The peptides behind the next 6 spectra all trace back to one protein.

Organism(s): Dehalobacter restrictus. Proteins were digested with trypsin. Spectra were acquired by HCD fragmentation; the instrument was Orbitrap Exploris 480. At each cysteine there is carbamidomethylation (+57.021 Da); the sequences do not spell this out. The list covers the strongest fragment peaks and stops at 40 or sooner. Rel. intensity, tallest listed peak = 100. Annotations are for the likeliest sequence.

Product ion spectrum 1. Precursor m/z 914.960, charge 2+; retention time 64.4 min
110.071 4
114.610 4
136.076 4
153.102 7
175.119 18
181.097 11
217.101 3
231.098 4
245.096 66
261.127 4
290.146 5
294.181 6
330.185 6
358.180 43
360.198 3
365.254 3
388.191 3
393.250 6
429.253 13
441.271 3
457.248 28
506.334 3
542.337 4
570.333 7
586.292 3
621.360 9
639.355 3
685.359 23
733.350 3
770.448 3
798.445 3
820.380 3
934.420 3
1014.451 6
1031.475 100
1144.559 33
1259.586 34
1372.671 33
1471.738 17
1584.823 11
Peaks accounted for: y9 (1031.475), b2 (245.096), b3 (358.180), y11 (1259.586), y10 (1144.559), y12 (1372.671), b4 (457.248), b6 (685.359), y1 (175.119), y13 (1471.738), a4 (429.253), b2-CH4SO (181.097), y14 (1584.823), b6-CH4SO (621.360), b5 (570.333), b3-CH4SO (294.181), y9-NH3 (1014.451), b4-CH4SO (393.250), a3 (330.185), y2 (290.146), a5 (542.337), internal M(+15.99)I (261.127), b7 (798.445), y8 (934.420), y7 (820.380), a2 (217.101), a7 (770.448), internal IVLD (441.271), b5-CH4SO (506.334), internal M(+15.99)IV (360.198), y6 (733.350)
Peptide candidates: {"PM(+15.99)IVLDIPNSSNLEDR": 0.98}

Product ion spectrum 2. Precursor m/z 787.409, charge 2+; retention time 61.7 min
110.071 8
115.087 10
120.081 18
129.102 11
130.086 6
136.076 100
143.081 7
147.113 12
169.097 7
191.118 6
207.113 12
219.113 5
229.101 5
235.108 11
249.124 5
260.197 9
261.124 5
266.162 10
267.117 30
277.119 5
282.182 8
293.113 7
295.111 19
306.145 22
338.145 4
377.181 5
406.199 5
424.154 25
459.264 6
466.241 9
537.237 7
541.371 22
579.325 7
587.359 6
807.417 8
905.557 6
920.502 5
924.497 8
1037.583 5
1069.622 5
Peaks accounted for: imm(Y) (136.076), a2 (267.117), b3 (424.154), b2 (295.111), internal HK (266.162), internal AEHK (466.241), imm(H) (110.071), y8 (924.497), b4 (537.237), internal YE (293.113), y5 (587.359), y4 (459.264), y9 (1037.583), internal PM (229.101), internal YEL (406.199), internal AEH (338.145)
Peptide candidates: {"MYELLAEHKPMIV": 0.99}

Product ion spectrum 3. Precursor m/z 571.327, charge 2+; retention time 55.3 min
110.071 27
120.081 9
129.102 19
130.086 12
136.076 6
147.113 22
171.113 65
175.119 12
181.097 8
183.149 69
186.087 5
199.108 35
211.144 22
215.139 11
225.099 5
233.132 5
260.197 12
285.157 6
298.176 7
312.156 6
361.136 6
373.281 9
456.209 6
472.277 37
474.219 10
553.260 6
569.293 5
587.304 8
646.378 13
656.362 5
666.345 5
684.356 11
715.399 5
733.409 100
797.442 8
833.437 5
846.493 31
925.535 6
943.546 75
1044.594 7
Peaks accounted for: y7 (733.409), y9 (943.546), internal PI-CO (183.149), a2 (171.113), y9++ (472.277), b2 (199.108), y8 (846.493), y1 (147.113), internal PI (211.144), y1-H2O (129.102), y6 (646.378), y1-NH3 (130.086), y2 (260.197), y3 (373.281), b2-H2O (181.097), internal PIS (298.176), y10 (1044.594), internal SGTD (361.136), y9-H2O (925.535), y7-H2O (715.399)
Peptide candidates: {"PTPISGTDLLK": 0.99}

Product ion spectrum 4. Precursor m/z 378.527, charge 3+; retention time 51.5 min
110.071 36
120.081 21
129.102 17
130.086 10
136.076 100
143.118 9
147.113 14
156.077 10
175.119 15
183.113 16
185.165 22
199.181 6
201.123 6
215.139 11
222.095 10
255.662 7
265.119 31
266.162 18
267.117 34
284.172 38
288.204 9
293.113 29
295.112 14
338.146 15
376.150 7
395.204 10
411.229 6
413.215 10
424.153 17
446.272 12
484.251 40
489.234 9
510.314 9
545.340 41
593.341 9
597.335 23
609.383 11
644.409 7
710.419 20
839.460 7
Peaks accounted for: imm(Y) (136.076), y4 (484.251), y2 (284.172), imm(H) (110.071), a2 (267.117), internal YE-CO (265.119), internal YE (293.113), y5 (597.335), y6 (710.419), y2-H2O (266.162), y1-H2O (129.102), b3 (424.153), internal AEH (338.146), y1 (147.113), b2 (295.112), y1-NH3 (130.086), y3-H2O (395.204), y3 (413.215), y7 (839.460), y7-H2O++ (411.229)
Peptide candidates: {"MYELLAEHK": 0.99}

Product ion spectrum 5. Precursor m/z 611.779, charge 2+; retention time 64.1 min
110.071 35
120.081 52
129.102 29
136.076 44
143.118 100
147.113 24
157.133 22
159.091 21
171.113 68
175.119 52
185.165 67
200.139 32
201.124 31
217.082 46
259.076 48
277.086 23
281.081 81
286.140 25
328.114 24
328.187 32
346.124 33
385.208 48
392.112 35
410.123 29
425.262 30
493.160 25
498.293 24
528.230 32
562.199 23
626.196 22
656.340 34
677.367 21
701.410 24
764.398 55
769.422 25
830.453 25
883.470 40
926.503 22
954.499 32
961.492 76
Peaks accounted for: a2 (143.118), y2 (281.081), b2 (171.113), b4 (385.208), y2-CH4SO (217.082), y3-H2O (392.112), y3-CH4SO (346.124), internal LVD (328.187), y3 (410.123), internal SEEM(+15.99) (493.160), b5 (498.293), y5-CH4SO (562.199), y5 (626.196)
Peptide candidates: {"GLVDLVSEEM(+15.99)D": 0.99}

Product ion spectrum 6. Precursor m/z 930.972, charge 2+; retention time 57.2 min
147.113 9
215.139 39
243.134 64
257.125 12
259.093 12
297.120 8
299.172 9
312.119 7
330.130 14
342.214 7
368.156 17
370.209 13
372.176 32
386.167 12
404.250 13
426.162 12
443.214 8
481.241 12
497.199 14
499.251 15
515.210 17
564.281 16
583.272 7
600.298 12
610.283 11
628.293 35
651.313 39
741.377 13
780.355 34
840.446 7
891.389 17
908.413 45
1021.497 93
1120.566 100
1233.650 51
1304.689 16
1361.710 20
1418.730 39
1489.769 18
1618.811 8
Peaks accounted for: y10 (1120.566), y9 (1021.497), b2 (243.134), y11 (1233.650), y8 (908.413), a2 (215.139), y6 (651.313), y14 (1418.730), b7 (628.293), y7 (780.355), b3 (372.176), y13 (1361.710), y15 (1489.769), y8-NH3 (891.389), y12 (1304.689), y5 (564.281), internal EEA (330.130), y4 (404.250), b8 (741.377), internal AGGA (257.125), a7 (600.298), internal EE (259.093), b7-H2O (610.283), internal GGAI (299.172), y1 (147.113), b4 (443.214), y16 (1618.811), internal EEA-H2O (312.119), b9 (840.446)
Peptide candidates: {"IEEAGGAIVLQESCSGIK": 0.99}

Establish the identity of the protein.
2-hydroxyacyl-CoA dehydratase (GQ588_12615, A0A857DJ96).

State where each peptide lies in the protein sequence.
MYELLAEHK (109-117), MYELLAEHKPMIV (109-121), PMIVLDIPNSSNLEDR (118-133), PTPISGTDLLK (186-196), IEEAGGAIVLQESCSGIK (257-274), GLVDLVSEEMD (275-285).

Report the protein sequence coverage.
Out of 380 residues, 65; that is 17%.